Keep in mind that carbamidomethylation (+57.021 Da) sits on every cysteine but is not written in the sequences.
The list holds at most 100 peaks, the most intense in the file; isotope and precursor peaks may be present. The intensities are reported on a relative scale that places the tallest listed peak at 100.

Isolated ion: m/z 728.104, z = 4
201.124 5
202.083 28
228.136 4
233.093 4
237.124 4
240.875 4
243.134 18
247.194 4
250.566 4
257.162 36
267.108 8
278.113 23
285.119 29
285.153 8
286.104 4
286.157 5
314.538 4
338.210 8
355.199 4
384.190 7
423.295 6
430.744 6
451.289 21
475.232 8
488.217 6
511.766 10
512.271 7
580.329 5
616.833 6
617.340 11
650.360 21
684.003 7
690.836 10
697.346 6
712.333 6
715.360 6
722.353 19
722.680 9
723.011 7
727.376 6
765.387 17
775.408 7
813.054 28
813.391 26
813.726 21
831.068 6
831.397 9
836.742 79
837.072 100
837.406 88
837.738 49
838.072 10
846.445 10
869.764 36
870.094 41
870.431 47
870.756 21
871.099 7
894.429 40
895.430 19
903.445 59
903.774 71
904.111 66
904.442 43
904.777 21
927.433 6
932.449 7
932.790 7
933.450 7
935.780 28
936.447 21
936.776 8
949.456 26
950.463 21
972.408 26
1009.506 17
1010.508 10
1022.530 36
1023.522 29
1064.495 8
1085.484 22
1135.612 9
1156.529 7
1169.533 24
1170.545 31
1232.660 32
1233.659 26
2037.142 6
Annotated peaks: 650.360 y5, 765.387 y6, 894.429 y7, 1022.530 y8, 511.766 y8^2+, 1135.612 y9, 1232.660 y10, 616.833 y10^2+, 813.054 y20^3+, 836.742 y21^3+, 869.764 y22^3+, 903.445 y23^3+, 932.449 y24^3+, 202.083 b2, 285.119 b3-18, 286.104 b3-17, 384.190 b4-18, 1064.495 b19-17^2+, 201.124 internal TV, 512.271 y8^2+ isotope, 813.391 y20^3+ isotope, 813.726 y20^3+ 2nd isotope, 837.072 y21^3+ isotope, 837.406 y21^3+ 2nd isotope, 837.738 y21^3+ 3rd isotope, 870.094 y22^3+ isotope, 870.431 y22^3+ 2nd isotope, 895.430 y7 isotope, 903.774 y23^3+ isotope, 904.111 y23^3+ 2nd isotope, 904.442 y23^3+ 3rd isotope, 932.790 y24^3+ isotope, 1233.659 y10 isotope
Best match: NSTVACIDRN(deam)GLQSCPIKEDSFLQR
Match confidence: fair, 75%
Next best: NSTVACIDRNGLQ(deam)SCPIKEDSFLQR (speculative, 10%); NSTVACIDRNGLQSCPIKEDSFLQR selected as M+1 (speculative, 5%)
Protein: Epidermal growth factor receptor (EGFR, P00533)
Position in protein: 1044-1068
Protein's organism: Homo sapiens

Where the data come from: Sampled organism(s): Homo sapiens. The sample: material: cells; genotype: EGFR Y998A; treatment: EGF; extract: EGFR immunoprecipitate; method: AP-MS, Q Exactive. The fragments were produced by HCD.